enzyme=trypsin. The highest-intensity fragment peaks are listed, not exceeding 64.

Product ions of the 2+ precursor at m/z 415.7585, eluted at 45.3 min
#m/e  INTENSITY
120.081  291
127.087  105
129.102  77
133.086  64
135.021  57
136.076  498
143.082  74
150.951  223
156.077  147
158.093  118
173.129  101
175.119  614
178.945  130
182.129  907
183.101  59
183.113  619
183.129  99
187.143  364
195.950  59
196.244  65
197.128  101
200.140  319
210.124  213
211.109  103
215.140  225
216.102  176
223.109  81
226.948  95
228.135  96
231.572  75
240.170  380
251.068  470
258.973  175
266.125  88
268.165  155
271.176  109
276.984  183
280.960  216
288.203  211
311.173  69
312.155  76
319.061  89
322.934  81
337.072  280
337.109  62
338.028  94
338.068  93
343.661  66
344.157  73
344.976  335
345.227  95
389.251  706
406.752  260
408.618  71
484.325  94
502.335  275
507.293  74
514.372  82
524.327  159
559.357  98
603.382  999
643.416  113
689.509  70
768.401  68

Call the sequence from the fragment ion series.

A precursor at m/z 415.7585 with charge 2+ means a neutral mass of 829.502 Da.

The y ladder begins at 19.018 (water plus a proton) and is read from the C-terminus:
y1 175.119: +156.101 = R
y2 288.203: +113.084 = L/I
y3 389.251: +101.048 = T
y4 502.335: +113.084 = L/I
y5 603.382: +101.047 = T
The whole peptide (MH+) lies 227.13 above the last y ion, matching a gap that could be A + R, or L/I + N, or Q + V

Putting the steps together: <227.13>TLTLR. This is not a full sequence. L is written for L/I.

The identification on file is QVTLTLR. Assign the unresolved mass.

QV weighs 227.127, for the gap of 227.13.
Total: 829.502 Da calculated, 829.502 Da from the precursor.

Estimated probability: 0.95
Explained peaks:
y1-17: 158.093
y1: 175.119
a2: 200.140
b2-18: 210.124
b2-17: 211.109
b2: 228.135
y2-17: 271.176
y2: 288.203
b3-18: 311.173
b3-17: 312.155
y3: 389.251
precursor-18^2: 406.752
y4-18: 484.325
y4: 502.335
y5: 603.382